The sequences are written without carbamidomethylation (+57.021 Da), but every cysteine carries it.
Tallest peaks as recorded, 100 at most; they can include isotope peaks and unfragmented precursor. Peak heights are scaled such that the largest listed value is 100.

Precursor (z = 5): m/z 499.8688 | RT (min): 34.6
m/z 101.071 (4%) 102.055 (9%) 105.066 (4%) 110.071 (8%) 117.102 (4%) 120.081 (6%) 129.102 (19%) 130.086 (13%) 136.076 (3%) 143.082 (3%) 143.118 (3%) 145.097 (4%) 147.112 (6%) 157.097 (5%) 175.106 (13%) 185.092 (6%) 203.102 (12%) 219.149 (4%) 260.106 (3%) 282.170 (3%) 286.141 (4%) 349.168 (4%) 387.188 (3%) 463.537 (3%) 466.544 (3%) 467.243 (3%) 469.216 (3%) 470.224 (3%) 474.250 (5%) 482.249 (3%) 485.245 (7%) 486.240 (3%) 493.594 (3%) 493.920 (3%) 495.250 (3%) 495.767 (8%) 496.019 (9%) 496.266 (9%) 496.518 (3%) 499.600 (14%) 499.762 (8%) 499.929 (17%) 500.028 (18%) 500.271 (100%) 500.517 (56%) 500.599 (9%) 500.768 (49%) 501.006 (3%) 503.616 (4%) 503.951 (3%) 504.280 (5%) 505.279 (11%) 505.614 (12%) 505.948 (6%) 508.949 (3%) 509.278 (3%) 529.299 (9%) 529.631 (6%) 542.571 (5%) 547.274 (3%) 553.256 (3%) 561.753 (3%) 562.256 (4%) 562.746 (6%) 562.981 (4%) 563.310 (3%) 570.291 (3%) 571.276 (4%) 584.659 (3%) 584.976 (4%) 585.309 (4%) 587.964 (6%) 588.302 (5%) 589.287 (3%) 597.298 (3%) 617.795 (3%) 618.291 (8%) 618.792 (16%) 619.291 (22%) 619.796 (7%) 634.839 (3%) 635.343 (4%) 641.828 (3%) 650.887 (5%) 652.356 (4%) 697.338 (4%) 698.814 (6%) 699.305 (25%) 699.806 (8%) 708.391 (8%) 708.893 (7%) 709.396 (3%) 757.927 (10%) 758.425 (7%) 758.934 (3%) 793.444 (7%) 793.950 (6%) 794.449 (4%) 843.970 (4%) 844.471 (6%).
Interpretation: TTTTTTTTTAVDNHPHKKGIIEK
Posterior probability: 90%
Lower-ranked matches: none close
Modifications: none
Monoisotopic mass: 2494.3027 Da
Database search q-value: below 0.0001
Order not shown by the fragments: D12-E22
Peak assignments:
- y1, 147.11
- y12^2, 708.39
- y13^2, 757.93
- y13^3, 505.61
- y14^2, 793.44
- y14^3, 529.30
- y15^2, 843.97
- y15^3, 562.98
- b2, 203.10
- y1-H2O, 129.10
- y1-NH3, 130.09
- b2-H2O, 185.09
- b3-H2O, 286.14
- b4-H2O, 387.19
- b6-H2O, 589.29
- a2, 175.11
- precursor-H2O^5, 496.27
- internal-HPHK, 500.27
- imm. E, 102.06
- imm. H, 110.07
- y13^3 M+1, 505.95
- y14^3 M+1, 529.63
- y15^3 M+1, 563.31
- y12^2 M+1, 708.89
- y12^2 M+2, 709.40
- y13^2 M+1, 758.43
- y14^2 M+1, 793.95
- y14^2 M+2, 794.45
- y15^2 M+1, 844.47

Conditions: Experimental condition: material: tempeh; extract: SDS lysate, S-Trap tryptic peptides. The sample was digested using trypsin. Spectra from Orbitrap Exploris 480, fragmentation method HCD.